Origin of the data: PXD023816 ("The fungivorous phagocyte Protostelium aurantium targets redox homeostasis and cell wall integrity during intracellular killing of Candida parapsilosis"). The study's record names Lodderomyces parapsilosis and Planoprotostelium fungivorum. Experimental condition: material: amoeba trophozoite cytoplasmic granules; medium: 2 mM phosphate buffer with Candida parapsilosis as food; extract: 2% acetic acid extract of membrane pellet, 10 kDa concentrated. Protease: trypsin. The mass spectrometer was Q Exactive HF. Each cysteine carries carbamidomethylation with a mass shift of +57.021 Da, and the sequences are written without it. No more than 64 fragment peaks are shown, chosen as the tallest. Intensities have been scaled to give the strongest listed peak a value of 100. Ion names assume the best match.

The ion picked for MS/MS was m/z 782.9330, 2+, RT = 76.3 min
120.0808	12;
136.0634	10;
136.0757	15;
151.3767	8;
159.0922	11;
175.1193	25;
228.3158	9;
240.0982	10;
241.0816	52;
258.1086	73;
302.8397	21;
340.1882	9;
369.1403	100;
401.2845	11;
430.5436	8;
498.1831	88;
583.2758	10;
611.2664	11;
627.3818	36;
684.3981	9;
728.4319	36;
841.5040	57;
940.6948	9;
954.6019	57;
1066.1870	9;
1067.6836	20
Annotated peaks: 175.1193 y_1 | 401.2845 y_3 | 627.3818 y_5 | 728.4319 y_6 | 841.5040 y_7 | 954.6019 y_8 | 1067.6836 y_9 | 241.0816 b_2 | 369.1403 b_3 | 498.1831 b_4 | 611.2664 b_5 | 583.2758 a_5 | 240.0982 EQ-H2O internal | 258.1086 EQ internal | 340.1882 PEL internal
Best candidate: (-17.03)-QEQEIIITPELLR
Posterior probability: 99%
PTMs: cyclisation to pyroglutamate on the N-terminus
Molecular formula: C70H117N17O23
Error: +0.4 ppm
Protein match: Peptidase S53 domain-containing protein (PROFUN_14713, A0A2P6MZ51)
Residues: 195-207
Organism: Planoprotostelium fungivorum
Measured neutral mass: 1563.851 Da